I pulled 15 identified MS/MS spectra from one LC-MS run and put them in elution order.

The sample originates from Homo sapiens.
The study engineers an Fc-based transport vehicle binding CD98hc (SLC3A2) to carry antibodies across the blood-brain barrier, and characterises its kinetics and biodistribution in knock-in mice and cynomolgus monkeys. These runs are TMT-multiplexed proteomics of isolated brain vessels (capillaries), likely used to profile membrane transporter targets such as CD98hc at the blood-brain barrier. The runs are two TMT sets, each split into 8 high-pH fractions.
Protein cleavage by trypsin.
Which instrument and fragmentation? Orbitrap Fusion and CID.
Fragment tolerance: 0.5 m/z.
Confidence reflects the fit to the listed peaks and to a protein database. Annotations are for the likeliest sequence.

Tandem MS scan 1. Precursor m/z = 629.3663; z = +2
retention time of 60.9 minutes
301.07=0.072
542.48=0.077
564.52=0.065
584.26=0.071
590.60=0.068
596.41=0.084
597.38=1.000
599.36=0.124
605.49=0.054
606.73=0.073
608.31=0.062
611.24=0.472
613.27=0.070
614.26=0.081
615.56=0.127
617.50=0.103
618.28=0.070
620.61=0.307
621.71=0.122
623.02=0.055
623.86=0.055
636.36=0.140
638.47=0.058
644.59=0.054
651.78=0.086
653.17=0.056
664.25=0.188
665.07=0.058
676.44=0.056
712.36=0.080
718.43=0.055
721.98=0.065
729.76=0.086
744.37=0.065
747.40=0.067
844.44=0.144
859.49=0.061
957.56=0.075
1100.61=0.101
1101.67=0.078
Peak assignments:
301.07,b1+
584.26,b4+
620.61,prec-H2O++
712.36,b5+
844.44,y7+
859.49,b6+
957.56,y8+
ID: (+229.16)-ALGLQFHSR (confidence 90%)
Modified residues: a TMT 6/10/11-plex tag on the N-terminus
Calculated monoisotopic mass: 1256.7192 Da
Error: -1.0 ppm
Residues whose order the peaks leave open: G3-L4, H7-R9

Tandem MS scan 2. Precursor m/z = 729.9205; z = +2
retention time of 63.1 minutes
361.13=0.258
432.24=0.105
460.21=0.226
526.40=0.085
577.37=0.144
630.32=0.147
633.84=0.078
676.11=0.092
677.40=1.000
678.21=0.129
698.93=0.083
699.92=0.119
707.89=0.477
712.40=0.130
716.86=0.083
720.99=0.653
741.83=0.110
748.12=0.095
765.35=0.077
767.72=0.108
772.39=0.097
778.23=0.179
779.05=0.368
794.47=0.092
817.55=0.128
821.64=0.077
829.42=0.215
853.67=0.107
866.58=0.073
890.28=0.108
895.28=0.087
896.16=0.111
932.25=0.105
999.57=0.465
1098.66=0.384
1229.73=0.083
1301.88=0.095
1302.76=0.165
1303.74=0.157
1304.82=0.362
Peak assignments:
361.13,b1+
432.24,a2+
460.21,b2+
526.40,y4+
630.32,b4+
633.84,b10-H2O++
720.99,prec-H2O++
829.42,y7+
999.57,y9+
1098.66,y10+
ID: (+229.16)-MVGLTTTHTLR (confidence 90%)
Modified residues: a TMT 6/10/11-plex tag on the N-terminus
Calculated monoisotopic mass: 1457.8227 Da
Error: +2.6 ppm
Residues whose order the peaks leave open: G3-L4, H8-R11

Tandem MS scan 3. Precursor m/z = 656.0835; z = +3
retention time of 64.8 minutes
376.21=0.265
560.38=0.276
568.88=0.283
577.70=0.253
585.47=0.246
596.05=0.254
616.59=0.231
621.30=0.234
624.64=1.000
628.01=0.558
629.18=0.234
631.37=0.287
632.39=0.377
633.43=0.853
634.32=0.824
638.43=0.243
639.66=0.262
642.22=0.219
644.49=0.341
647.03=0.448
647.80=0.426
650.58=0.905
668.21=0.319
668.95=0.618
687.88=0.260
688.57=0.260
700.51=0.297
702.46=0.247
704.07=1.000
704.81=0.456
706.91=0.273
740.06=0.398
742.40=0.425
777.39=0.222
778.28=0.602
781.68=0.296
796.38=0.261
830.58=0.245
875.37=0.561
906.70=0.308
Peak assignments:
376.21,y1+
560.38,y3+
568.88,b7++
585.47,y10++
631.37,y4+
668.21,b9++
700.51,b2+
702.46,y5+
704.07,b10++
796.38,b12++
830.58,y6+
ID: (+229.16)-K(+229.16)IPPANGQAAAIK(+229.16) (confidence 98%)
Modified residues: a TMT 6/10/11-plex tag on the N-terminus, a TMT 6/10/11-plex tag on K1 and a TMT 6/10/11-plex tag on K13
Calculated monoisotopic mass: 1965.2344 Da
Error: -2.9 ppm
Residues whose order the peaks leave open: K1-I2, P4-G7, A11-I12

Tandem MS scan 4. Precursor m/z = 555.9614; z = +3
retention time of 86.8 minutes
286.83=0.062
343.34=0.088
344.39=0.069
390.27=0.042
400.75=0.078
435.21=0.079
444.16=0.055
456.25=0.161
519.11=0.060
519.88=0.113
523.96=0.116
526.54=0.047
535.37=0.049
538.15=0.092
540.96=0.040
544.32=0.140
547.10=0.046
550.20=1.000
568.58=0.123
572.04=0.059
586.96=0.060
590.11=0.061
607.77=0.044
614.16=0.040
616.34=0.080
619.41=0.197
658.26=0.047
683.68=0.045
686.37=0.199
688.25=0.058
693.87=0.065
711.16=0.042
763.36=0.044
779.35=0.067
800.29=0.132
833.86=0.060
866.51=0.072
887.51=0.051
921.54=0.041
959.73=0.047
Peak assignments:
343.34,b1+
400.75,y7++
435.21,y3+
444.16,y8++
456.25,b2+
523.96,y9++
550.20,prec-H2O+++
616.34,b9++
619.41,b3+
686.37,y6+
779.35,b4+
800.29,y7+
866.51,b5+
887.51,y8+
ID: (+229.16)-LLYC(+57.02)SNGGHFLR (confidence 99%)
Modified residues: a TMT 6/10/11-plex tag on the N-terminus and carbamidomethylation on C4
Calculated monoisotopic mass: 1664.8660 Da
Error: -2.2 ppm
Residues whose order the peaks leave open: G7-H9, F10-R12

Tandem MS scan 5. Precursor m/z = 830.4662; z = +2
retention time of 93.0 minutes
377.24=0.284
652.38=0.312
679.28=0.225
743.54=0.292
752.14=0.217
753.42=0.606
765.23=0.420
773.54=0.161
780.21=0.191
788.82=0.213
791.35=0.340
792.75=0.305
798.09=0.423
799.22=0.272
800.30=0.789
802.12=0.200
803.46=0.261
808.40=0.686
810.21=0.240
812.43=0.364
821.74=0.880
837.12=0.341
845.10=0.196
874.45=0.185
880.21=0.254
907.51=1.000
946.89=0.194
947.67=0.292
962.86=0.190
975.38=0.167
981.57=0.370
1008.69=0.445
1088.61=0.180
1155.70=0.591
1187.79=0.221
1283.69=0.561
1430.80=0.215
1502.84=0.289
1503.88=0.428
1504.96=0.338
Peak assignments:
377.24,b1+
652.38,b3+
743.54,b11++
753.42,b4+
821.74,prec-H2O++
907.51,y8+
1008.69,y9+
1088.61,b7+
1155.70,y10+
1187.79,b8+
1283.69,y11+
ID: (+229.16)-FQFTPTHVGLQR (confidence 90%)
Modified residues: a TMT 6/10/11-plex tag on the N-terminus
Calculated monoisotopic mass: 1658.9096 Da
Error: +5.0 ppm
Residues whose order the peaks leave open: P5-H7, G9-Q11

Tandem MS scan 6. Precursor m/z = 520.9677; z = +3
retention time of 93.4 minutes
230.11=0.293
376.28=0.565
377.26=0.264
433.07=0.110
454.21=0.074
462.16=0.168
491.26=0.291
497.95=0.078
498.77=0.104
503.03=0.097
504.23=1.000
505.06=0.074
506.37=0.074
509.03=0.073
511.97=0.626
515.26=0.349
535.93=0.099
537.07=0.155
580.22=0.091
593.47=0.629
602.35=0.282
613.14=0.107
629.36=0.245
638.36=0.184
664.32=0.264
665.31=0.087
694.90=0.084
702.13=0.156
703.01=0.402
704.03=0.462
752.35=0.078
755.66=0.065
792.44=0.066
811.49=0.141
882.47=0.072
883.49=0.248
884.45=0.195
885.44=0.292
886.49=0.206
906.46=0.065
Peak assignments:
376.28,y1+
462.16,b5++
491.26,y2+
515.26,prec-H2O+++
535.93,b6++
593.47,b7++
629.36,b3-NH3+
638.36,y3+
752.35,y4+
792.44,b4-NH3+
906.46,b5-NH3+
ID: (+229.16)-RLFYNFDK(+229.16) (confidence 98%)
Modified residues: a TMT 6/10/11-plex tag on the N-terminus and a TMT 6/10/11-plex tag on K8
Calculated monoisotopic mass: 1559.8866 Da
Error: -3.4 ppm
Residues whose order the peaks leave open: R1-Y4

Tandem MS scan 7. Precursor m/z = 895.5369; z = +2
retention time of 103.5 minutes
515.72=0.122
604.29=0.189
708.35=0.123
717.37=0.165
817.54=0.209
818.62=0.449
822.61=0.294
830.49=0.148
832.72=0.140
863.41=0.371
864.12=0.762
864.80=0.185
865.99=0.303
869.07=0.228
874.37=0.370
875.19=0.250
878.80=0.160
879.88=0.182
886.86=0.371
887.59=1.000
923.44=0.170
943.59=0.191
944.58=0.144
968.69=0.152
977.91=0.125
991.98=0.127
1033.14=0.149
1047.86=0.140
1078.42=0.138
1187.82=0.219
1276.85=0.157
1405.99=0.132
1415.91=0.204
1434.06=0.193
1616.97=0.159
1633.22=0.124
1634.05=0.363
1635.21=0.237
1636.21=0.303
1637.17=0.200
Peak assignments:
604.29,y3+
717.37,y4+
830.49,y5+
886.86,prec-H2O++
943.59,y6+
944.58,y6+ isotope
ID: (+229.16)-REGFQLLLNNK(+229.16) (confidence 90%)
Modified residues: a TMT 6/10/11-plex tag on the N-terminus and a TMT 6/10/11-plex tag on K11
Calculated monoisotopic mass: 1789.0616 Da
Error: -1.3 ppm
Residues whose order the peaks leave open: R1-Q5, N9-K11

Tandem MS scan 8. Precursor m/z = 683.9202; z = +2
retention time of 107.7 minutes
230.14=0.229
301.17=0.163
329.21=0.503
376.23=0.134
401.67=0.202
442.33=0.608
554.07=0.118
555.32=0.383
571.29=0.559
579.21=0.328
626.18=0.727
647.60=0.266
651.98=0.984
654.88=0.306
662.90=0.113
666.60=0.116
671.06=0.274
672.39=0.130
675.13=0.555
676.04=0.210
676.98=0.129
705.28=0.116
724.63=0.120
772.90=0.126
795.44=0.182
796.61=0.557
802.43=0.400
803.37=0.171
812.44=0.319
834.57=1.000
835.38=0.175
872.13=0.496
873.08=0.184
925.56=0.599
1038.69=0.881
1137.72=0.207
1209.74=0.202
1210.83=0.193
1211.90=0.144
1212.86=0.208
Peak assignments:
301.17,a1+
329.21,b1+
442.33,b2+
555.32,b3+
571.29,y6+
675.13,prec-H2O++
795.44,y8-NH3+
796.61,b5+
812.44,y8+
925.56,y9+
1038.69,y10+
ID: (+229.16)-VIIQLPANGGR (confidence 90%)
Modified residues: a TMT 6/10/11-plex tag on the N-terminus
Calculated monoisotopic mass: 1365.8295 Da
Error: -2.7 ppm
Residues whose order the peaks leave open: Q4-L5, P6-R11

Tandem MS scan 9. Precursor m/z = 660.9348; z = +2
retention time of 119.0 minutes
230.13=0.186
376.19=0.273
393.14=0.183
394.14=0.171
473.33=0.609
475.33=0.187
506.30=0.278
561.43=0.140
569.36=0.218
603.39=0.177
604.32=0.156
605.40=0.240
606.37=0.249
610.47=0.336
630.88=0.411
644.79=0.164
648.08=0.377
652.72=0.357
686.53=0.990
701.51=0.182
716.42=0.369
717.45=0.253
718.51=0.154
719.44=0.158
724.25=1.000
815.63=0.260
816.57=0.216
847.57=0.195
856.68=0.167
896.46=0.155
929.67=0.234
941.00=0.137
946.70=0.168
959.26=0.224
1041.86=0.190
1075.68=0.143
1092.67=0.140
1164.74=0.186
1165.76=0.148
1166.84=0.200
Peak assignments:
376.19,y1+
393.14,b1+
475.33,y2+
506.30,b2+
603.39,y3+
605.40,b3+
716.42,y4+
815.63,y5+
ID: (+229.16)-YIVIQVK(+229.16) (confidence 99%)
Modified residues: a TMT 6/10/11-plex tag on the N-terminus and a TMT 6/10/11-plex tag on K7
Calculated monoisotopic mass: 1319.8583 Da
Error: -2.4 ppm
Residues whose order the peaks leave open: none

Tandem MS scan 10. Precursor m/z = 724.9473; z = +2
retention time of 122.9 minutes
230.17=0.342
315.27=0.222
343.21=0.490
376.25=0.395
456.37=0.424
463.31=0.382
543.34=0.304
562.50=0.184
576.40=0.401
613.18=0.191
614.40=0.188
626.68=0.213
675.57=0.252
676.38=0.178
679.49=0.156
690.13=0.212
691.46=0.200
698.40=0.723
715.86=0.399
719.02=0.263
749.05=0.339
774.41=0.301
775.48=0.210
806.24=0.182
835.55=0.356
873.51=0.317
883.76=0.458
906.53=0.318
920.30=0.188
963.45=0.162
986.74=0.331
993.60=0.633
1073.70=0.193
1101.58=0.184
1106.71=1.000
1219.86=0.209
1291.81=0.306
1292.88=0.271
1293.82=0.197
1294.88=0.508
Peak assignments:
315.27,a1+
343.21,b1+
376.25,y1+
456.37,b2+
463.31,y2+
543.34,b3+
576.40,y3+
675.57,y4+
715.86,prec-H2O++
774.41,b5+
835.55,y5+
873.51,b6+
906.53,y6+
986.74,b7+
993.60,y7+
1073.70,b8+
1106.71,y8+
ID: (+229.16)-ILSAC(+57.02)VLSK(+229.16) (confidence 99%)
Modified residues: a TMT 6/10/11-plex tag on the N-terminus, carbamidomethylation on C5 and a TMT 6/10/11-plex tag on K9
Calculated monoisotopic mass: 1447.8838 Da
Error: -2.6 ppm
Residues whose order the peaks leave open: none

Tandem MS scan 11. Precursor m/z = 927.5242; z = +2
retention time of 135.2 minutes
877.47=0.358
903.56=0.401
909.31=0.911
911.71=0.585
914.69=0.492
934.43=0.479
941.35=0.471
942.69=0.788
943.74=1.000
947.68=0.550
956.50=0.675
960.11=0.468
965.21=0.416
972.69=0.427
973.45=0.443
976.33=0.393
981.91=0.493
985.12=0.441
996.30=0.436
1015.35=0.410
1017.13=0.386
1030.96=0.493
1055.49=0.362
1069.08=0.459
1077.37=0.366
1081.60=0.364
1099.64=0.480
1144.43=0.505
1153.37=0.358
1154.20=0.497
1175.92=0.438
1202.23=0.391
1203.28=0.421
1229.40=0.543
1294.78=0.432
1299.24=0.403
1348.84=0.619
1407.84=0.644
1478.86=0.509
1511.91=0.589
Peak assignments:
1294.78,b8+
1348.84,y9+
1407.84,b9+
1478.86,b10+
1511.91,y10+
ID: (+229.16)-IYC(+57.02)QNLC(+57.02)LLAK(+229.16) (confidence 90%)
Modified residues: a TMT 6/10/11-plex tag on the N-terminus, carbamidomethylation on C3, carbamidomethylation on C7 and a TMT 6/10/11-plex tag on K11
Calculated monoisotopic mass: 1853.0309 Da
Error: +1.6 ppm
Residues whose order the peaks leave open: C3-L8

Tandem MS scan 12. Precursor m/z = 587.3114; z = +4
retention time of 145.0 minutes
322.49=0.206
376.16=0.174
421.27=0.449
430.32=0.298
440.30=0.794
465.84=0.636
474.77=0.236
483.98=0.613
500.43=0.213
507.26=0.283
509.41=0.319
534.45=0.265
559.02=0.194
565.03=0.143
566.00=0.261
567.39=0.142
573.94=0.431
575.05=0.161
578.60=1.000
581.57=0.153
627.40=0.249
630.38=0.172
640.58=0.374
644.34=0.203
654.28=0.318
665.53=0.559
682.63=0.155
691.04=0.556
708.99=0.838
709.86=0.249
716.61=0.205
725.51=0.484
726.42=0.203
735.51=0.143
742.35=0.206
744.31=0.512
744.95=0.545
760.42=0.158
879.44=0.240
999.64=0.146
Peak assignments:
440.30,y7++
483.98,y8++
534.45,y9++
640.58,b11++
654.28,y5+
665.53,y11++
691.04,b12++
708.99,y12++
725.51,b13-H2O++
735.51,y13-H2O++
742.35,b6-H2O+
744.31,y13++
760.42,b6+
879.44,y7+
999.64,b9-H2O+
ID: (+229.16)-VISSGSVASYVTSPQGFQFR (confidence 90%)
Modified residues: a TMT 6/10/11-plex tag on the N-terminus
Calculated monoisotopic mass: 2345.2219 Da
Error: -2.3 ppm
Residues whose order the peaks leave open: V1-S6, Y10-V11, P14-Q15, G16-R20

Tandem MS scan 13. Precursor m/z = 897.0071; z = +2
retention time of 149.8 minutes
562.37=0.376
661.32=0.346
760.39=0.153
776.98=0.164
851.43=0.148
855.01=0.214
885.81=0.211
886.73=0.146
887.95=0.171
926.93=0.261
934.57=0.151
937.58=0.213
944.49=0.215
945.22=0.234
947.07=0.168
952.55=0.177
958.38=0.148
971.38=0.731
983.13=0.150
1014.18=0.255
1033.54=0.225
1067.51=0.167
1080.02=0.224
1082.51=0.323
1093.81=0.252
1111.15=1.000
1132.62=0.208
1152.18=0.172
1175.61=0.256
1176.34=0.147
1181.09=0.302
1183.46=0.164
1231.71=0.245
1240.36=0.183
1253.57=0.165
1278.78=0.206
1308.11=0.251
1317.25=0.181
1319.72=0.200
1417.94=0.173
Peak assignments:
562.37,y2+
661.32,y3+
760.39,y4+
887.95,prec-H2O++
1033.54,b7+
1132.62,b8+
1231.71,b9+
1278.78,y8+
ID: (+229.16)-VGEFFSHVVWK(+229.16) (confidence 95%)
Modified residues: a TMT 6/10/11-plex tag on the N-terminus and a TMT 6/10/11-plex tag on K11
Calculated monoisotopic mass: 1792.0078 Da
Error: -4.5 ppm
Residues whose order the peaks leave open: V1-E3, F4-H7, W10-K11

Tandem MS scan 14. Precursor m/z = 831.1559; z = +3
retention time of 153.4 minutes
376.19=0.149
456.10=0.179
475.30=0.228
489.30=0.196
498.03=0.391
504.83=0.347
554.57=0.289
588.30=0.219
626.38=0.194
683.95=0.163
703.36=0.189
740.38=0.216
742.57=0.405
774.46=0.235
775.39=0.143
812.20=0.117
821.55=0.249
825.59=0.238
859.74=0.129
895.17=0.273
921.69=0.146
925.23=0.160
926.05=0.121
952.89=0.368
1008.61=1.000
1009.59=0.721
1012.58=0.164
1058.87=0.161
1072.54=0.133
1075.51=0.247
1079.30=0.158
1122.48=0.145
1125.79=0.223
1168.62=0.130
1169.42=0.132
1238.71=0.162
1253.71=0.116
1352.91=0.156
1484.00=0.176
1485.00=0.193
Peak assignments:
376.19,y1+
456.10,b2+ or y6++
475.30,y2+
504.83,y7++
554.57,b9-H2O++
588.30,y3+
626.38,b4+
683.95,y10++
703.36,y4+
740.38,b5+ or y11++
742.57,b12++
774.46,y5+
775.39,y5+ isotope
859.74,b14++
895.17,b15++
952.89,b16++
1008.61,y7+
1009.59,y7+ isotope
1012.58,b8+
1058.87,b18++
1075.51,y18++
1122.48,y8-NH3+
1125.79,b9+
1238.71,b10+
1253.71,y9+
1352.91,b11+
1484.00,b12+
1485.00,b12+ isotope
ID: (+229.16)-ILAVNGQSIINMPHADIVK(+229.16) (confidence 99%)
Modified residues: a TMT 6/10/11-plex tag on the N-terminus and a TMT 6/10/11-plex tag on K19
Calculated monoisotopic mass: 2490.4398 Da
Error: +2.4 ppm
Residues whose order the peaks leave open: L2-V4, N5-S8, P13-H14

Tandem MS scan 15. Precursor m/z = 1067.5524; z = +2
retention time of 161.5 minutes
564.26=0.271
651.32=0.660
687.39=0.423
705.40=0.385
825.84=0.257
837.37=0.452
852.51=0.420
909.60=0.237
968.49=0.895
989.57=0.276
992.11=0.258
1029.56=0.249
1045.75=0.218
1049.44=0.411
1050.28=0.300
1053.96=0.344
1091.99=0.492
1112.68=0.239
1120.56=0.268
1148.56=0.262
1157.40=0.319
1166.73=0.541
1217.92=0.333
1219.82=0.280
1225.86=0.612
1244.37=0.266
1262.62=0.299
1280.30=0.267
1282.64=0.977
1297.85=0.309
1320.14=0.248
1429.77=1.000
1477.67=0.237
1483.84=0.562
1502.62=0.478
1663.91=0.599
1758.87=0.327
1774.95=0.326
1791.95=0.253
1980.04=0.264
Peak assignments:
564.26,y3+
651.32,y4+
687.39,b4-H2O+
705.40,b4+
837.37,y6+
852.51,b5+
909.60,b6+
968.49,y7+
1148.56,b9-H2O+
1166.73,b9+
1225.86,y10+
1282.64,y11+
1297.85,b10+
1429.77,y12+
1483.84,b12+
1663.91,y14+
1758.87,b15+
1791.95,y15+
ID: (+229.16)-LQSFFGGTVMGESGMK(+229.16) (confidence 99%)
Modified residues: a TMT 6/10/11-plex tag on the N-terminus and a TMT 6/10/11-plex tag on K16
Calculated monoisotopic mass: 2133.1004 Da
Error: -4.8 ppm
Residues whose order the peaks leave open: S3-F4, G7-V9, G11-E12, G14-M15